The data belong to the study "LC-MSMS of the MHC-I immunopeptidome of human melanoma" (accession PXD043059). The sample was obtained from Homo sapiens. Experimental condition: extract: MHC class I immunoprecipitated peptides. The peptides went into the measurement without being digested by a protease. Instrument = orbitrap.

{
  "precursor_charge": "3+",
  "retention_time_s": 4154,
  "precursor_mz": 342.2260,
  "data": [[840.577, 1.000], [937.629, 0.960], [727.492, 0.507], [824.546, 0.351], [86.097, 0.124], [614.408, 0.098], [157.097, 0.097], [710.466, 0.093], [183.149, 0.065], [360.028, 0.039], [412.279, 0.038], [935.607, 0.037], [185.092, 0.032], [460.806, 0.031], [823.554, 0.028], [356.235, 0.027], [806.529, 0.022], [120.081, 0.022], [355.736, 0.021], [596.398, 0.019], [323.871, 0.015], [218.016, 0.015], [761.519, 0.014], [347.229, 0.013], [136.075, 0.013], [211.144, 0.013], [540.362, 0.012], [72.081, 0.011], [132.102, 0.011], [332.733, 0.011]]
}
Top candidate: SPLGLRRIL
Estimated probability: 98%
Modifications: none | Elemental formula: C46H85N15O11 | Theoretical neutral mass: 1023.6553 Da | Precursor error: +0.8 ppm | Backbone bonds with an ion: 4 of 8 | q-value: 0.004 | From protein: Rho guanine nucleotide exchange factor 2 (ARHGEF2, Q92974) | Organism: Homo sapiens | Precursor neutral mass: 1023.656 Da | Stretches of unproven order: G4-I8
Peak identities: 86.10 [immonium L/I], 132.10 [y1], 157.10 [a2], 183.15 [int(PL-CO)], 185.09 [b2], 211.14 [int(PL)], 355.74 [y6-NH3++], 412.28 [y7-NH3++], 460.81 [y8-NH3++], 540.36 [y4-NH3], 710.47 [y6-NH3], 727.49 [y6], 823.55 [y7-NH3], 840.58 [y7], 937.63 [y8]